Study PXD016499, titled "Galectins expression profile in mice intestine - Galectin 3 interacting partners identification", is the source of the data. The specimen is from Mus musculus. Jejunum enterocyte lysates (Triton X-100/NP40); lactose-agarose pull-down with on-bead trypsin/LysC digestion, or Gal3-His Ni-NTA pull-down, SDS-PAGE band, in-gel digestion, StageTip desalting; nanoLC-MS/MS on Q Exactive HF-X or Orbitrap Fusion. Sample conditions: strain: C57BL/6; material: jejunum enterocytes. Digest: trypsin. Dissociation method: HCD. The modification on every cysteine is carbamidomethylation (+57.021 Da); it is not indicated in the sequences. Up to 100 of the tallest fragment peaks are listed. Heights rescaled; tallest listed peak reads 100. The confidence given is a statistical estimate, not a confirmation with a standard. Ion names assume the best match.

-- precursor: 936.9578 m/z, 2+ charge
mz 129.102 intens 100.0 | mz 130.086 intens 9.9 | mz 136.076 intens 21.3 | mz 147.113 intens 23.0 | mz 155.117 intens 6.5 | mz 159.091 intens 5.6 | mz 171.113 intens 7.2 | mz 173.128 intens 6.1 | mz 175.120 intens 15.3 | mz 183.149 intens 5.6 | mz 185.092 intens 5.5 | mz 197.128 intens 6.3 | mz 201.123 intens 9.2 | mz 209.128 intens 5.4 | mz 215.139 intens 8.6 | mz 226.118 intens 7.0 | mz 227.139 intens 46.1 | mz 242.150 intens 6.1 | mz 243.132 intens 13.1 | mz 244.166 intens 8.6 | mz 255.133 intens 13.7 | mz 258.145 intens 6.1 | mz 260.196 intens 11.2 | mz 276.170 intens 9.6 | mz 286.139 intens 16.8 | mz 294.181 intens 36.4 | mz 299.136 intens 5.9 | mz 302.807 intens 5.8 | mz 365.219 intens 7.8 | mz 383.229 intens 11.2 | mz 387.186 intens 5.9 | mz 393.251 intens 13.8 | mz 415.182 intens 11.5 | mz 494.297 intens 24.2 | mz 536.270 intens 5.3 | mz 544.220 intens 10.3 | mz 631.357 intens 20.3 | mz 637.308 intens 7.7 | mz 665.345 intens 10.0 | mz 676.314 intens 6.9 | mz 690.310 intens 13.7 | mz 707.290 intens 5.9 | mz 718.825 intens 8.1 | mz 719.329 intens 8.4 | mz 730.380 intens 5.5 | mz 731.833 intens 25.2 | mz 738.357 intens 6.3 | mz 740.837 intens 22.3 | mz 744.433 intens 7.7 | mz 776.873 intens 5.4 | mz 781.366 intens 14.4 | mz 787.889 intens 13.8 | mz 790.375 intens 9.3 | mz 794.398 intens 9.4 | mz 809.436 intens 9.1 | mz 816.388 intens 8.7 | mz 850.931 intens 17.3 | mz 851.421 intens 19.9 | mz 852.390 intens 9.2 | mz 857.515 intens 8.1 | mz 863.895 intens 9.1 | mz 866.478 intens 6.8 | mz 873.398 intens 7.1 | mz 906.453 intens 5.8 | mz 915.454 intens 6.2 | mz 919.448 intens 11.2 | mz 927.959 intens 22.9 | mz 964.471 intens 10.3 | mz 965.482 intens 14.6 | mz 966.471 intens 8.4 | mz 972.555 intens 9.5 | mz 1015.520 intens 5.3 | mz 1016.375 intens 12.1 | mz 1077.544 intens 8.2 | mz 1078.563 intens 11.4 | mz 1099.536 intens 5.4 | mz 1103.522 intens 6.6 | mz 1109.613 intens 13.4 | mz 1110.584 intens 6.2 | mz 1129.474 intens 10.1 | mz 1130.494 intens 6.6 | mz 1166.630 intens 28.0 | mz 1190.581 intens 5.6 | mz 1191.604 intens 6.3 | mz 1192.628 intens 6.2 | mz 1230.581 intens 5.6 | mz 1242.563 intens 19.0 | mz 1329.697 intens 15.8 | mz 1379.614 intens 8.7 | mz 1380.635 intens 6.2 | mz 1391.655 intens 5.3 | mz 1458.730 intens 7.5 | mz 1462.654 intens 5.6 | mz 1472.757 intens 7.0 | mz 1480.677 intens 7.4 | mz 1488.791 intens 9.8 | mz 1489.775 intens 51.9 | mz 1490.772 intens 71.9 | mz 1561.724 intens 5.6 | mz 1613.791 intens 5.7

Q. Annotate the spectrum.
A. 129.102 (y1-H2O) | 294.181 (y2) | 1166.630 (y10) | 731.833 (b13-H2O(2+)) | 494.297 (y4) | 147.113 (y1) | 927.959 (parent-H2O(2+)) | 740.837 (b13(2+)) | 136.076 (Imm-Y) | 631.357 (y5) | 1242.563 (b11) | 850.931 (y14(2+)) | 286.139 (b3) | 1329.697 (y11) | 781.366 (b14-H2O(2+)) | 393.251 (y3) | 690.310 (b12(2+)) | 1109.613 (y9) | 415.182 (b4) | 544.220 (b5) | 1129.474 (b10) | 665.345 (y11(2+)) | 130.086 (y1-NH3) | 276.170 (y2-H2O) | 972.555 (y8) | 794.398 (y13(2+)) | 790.375 (b14(2+)) | 863.895 (b15(2+)) | 1379.614 (b12) | 857.515 (y7) | 744.433 (y6) | 1458.730 (y12) | 1480.677 (b13) | 258.145 (a3) | 707.290 (b6) | 387.186 (a4) | 1561.724 (b14-H2O) | 1462.654 (b13-H2O)

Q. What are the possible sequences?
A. GDLEEYGHDLLHTVFK (prob. 0.99)

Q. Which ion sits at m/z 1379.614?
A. Ion b12 is the peak at m/z 1379.614: the first 12 residues (GDLEEYGHDLLH), charge 1+.

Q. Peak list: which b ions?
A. b3, b4, b5, b6, b10, b11, b12, b13, b14 and b15.

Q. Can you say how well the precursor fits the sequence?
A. Theory gives m/z 936.9600; the error is then -2.3 ppm.